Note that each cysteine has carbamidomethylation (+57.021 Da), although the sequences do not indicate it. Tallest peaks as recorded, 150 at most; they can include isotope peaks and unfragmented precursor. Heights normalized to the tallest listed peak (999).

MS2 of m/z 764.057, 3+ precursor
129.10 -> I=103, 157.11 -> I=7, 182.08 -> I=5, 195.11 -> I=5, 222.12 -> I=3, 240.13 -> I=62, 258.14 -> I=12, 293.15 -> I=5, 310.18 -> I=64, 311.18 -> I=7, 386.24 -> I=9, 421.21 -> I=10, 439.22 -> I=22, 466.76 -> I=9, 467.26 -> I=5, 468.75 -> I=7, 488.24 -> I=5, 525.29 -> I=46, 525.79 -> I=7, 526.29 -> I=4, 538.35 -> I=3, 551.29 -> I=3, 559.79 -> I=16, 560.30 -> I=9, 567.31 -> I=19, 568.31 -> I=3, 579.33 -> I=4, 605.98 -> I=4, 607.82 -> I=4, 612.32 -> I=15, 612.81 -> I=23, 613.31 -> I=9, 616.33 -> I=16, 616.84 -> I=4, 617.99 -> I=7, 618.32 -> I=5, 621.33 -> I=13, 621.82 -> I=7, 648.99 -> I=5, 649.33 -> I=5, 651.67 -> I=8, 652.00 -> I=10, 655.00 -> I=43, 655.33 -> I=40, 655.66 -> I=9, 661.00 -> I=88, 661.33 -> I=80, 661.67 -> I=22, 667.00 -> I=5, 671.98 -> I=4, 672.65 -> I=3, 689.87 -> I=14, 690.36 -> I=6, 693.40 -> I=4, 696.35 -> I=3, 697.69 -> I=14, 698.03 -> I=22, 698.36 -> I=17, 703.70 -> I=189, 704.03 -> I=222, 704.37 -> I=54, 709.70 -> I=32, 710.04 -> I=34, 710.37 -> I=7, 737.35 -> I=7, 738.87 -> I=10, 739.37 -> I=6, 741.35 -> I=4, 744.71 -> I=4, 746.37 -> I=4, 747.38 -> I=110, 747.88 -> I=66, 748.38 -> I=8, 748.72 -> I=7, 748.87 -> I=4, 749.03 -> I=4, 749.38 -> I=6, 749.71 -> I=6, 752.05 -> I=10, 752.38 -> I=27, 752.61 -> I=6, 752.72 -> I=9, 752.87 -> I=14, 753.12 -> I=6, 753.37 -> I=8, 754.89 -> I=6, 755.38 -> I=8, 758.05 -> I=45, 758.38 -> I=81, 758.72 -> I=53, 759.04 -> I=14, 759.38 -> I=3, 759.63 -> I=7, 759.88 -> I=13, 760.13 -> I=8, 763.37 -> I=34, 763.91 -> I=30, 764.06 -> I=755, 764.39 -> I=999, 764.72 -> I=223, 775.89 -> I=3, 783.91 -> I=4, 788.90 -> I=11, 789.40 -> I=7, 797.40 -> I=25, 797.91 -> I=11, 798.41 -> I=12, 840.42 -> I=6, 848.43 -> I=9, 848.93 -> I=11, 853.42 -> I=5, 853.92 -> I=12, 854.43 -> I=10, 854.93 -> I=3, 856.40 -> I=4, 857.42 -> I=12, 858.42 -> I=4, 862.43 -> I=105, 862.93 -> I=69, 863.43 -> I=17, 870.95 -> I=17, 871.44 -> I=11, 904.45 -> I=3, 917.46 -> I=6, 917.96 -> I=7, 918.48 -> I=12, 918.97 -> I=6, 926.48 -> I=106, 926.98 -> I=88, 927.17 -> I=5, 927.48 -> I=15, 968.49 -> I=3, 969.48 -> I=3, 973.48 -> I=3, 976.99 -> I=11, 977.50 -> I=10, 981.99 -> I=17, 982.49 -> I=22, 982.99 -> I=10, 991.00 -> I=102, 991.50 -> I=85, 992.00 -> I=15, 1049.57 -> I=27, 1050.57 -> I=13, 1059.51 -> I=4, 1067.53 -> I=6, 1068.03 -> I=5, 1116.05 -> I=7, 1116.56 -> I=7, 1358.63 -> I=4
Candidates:
#1 RKPRHQEGEIFDTEKEKY: very strong
Molecular formula: C100H156N30O32 | Monoisotopic mass: 2289.1502 Da | Matched intensity: 68% | Backbone bonds with an ion: 12 of 17 | Protein match: Large ribosomal subunit protein eL6 (RPL6, Q02878) | Protein's organism: Homo sapiens | Precursor neutral mass: 2289.149 Da
Marked peaks:
| m/z | ion |
|---|---|
| 764.39 | prec 3+ isotope |
| 764.06 | prec 3+ |
| 764.72 | prec 3+ 2nd isotope |
| 747.38 | b12 2+ |
| 926.48 | b15 2+ |
| 862.43 | b14 2+ |
| 991.00 | b16 2+ |
| 926.98 | b15 2+ isotope |
| 991.50 | b16 2+ isotope |
| 758.38 | prec-NH3 3+ |
| 862.93 | b14 2+ isotope |
| 747.88 | b12 2+ isotope |
| 310.18 | y2 |
| 240.13 | EK-H2O internal |
| 758.72 | prec-NH3 3+ isotope |
| 758.05 | prec-H2O 3+ |
| 797.40 | y6 |
| 439.22 | y3 |
| 982.49 | b16-NH3 2+ |
| 567.31 | y4 |
| 863.43 | b14 2+ 2nd isotope |
| 981.99 | b16-H2O 2+ |
| 559.79 | b9 2+ |
| 616.33 | b10 2+ |
| 927.48 | b15 2+ 2nd isotope |
| 992.00 | b16 2+ 2nd isotope |
| 759.04 | prec-NH3 3+ 2nd isotope |
| 689.87 | b11 2+ |
| 798.41 | y6 isotope |
| 853.92 | b14-NH3 2+ |
| 258.14 | EK internal |
| 788.90 | b13-H2O 2+ |
| 421.21 | y3-H2O |
| 982.99 | b16-NH3 2+ isotope |
| 738.87 | b12-NH3 2+ |
| 466.76 | b7 2+ |
| 386.24 | KEK internal |
| 560.30 | b9 2+ isotope |
| 748.38 | b12 2+ 2nd isotope |
| 917.96 | b15-H2O 2+ isotope |
| 311.18 | y2 isotope |
| 789.40 | b13-H2O 2+ isotope |
| 1067.53 | y17 2+ |
| 917.46 | b15-H2O 2+ |
| 739.37 | b12-NH3 2+ isotope |
| 293.15 | y2-NH3 |
| 467.26 | b7 2+ isotope |
| 853.42 | b14-H2O 2+ |
| 182.08 | y1 |
| 488.24 | TEKE internal |
| 1068.03 | y17 2+ isotope |
| 1358.63 | y11 |
| 616.84 | b10 2+ isotope |
| 1059.51 | y8 |
| 607.82 | b10-NH3 2+ |
| 538.35 | b4 |
| 696.35 | y5 |
| 551.29 | b9-NH3 2+ |
| 759.38 | prec-NH3 3+ 3rd isotope |

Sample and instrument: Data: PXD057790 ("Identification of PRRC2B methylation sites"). Source species: Homo sapiens. Conditions of this sample: strain: HEK 293T; extract: chymotrypsin digest. The sample was digested using chymotrypsin. Peptides were fragmented with HCD and the spectra were recorded on Q Exactive.